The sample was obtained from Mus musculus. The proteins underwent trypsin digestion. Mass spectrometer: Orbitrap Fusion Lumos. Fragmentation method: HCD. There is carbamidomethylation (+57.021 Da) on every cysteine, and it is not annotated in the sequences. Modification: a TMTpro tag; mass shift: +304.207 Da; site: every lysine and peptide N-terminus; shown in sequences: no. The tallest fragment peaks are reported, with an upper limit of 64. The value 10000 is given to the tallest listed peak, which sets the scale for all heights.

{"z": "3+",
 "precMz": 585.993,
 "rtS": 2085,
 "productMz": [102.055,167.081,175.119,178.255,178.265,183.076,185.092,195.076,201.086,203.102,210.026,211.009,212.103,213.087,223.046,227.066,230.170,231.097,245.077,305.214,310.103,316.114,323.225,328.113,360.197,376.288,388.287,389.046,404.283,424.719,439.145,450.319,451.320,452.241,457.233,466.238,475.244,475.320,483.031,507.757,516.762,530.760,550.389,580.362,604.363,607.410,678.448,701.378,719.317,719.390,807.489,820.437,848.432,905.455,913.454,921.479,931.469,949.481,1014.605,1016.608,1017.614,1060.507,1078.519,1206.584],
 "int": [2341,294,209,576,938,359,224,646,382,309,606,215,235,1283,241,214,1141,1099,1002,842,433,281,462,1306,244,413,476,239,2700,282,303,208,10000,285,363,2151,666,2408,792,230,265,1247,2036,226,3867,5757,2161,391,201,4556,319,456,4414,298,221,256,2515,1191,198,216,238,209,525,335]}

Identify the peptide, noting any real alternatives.
1. VAEDETEAGVK (confidence 99%)

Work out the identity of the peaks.
102.06 [imm. E], 183.08 [int. AE-H2O], 201.09 [int. AE], 203.10 [int. ET-CO], 213.09 [int. ET-H2O], 227.07 [int. ED-H2O], 231.10 [int. ET], 245.08 [int. ED], 305.21 [whole tag], 316.11 [int. AED], 376.29 [a1], 404.28 [b1], 451.32 [y1], 475.32 [b2], 550.39 [y2], 604.36 [b3], 607.41 [y3], 678.45 [y4], 701.38 [b4-H2O], 719.39 [b4], 807.49 [y5], 820.44 [a5], 848.43 [b5], 931.47 [b6-H2O], 949.48 [b6], 1060.51 [b7-H2O], 1078.52 [b7], 1206.58 [b9]